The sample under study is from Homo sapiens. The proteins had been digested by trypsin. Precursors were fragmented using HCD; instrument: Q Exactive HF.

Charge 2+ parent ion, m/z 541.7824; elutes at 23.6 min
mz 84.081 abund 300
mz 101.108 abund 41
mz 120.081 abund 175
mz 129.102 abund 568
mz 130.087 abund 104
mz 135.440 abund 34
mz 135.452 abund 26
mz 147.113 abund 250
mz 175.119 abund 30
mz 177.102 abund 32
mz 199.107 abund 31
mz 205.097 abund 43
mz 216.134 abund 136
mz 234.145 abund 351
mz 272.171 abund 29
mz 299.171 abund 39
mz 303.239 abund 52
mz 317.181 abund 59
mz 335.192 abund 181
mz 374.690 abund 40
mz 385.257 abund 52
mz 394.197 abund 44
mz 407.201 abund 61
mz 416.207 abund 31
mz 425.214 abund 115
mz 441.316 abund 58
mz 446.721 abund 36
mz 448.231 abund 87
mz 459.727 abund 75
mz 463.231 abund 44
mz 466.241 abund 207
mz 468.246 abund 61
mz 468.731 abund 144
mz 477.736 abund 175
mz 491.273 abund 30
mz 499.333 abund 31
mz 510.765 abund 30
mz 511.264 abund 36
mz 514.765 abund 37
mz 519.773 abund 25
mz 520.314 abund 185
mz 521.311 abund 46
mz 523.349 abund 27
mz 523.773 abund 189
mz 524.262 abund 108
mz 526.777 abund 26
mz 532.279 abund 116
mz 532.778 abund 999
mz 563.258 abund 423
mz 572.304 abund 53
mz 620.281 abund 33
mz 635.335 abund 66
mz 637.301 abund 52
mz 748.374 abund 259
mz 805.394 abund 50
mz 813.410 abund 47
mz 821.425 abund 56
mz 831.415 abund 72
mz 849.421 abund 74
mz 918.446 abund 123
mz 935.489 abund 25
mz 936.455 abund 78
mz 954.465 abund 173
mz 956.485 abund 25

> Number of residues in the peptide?
10 amino acid residues.

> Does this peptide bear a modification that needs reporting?
Yes, the peptide carries deamidation on N5.

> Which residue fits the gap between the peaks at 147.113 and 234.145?
The gap equals 87.032 and corresponds to serine (S), which has a residue mass of 87.032.

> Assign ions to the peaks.
147.113 [y1 +K]; 234.145 [y2 +S]; 335.192 [y3 +T]; 520.314 [y5 +GK]; 635.335 [y6 +N[Deamidated]]; 935.489 [y9 +GSR]; 468.246 [y9++]; 205.097 [b2 +FG]; 448.231 [b4 +SR]; 563.258 [b5 +N[Deamidated]]; 620.281 [b6 +G]; 748.374 [b7 +K]; 374.690 [b7++]; 849.421 [b8 +T]; 425.214 [b8++]; 936.455 [b9 +S]; 468.731 [b9++]; 129.102 [y1-H2O]; 130.087 [y1-NH3]; 216.134 [y2-H2O]; 317.181 [y3-H2O]; 831.415 [b8-H2O]; 416.207 [b8-H2O++]; 918.446 [b9-H2O]; 459.727 [b9-H2O++]; 177.102 [a2]; 821.425 [a8]; 532.778 [prec-H2O++]; 84.081 [immonium K-NH3]; 101.108 [immonium K]; 120.081 [immonium F]

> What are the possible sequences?
FGSRN[Deamidated]GKTSK 99%

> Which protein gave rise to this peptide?
Peptidyl-prolyl cis-trans isomerase A (PPIA, P62937), residues 145 to 154.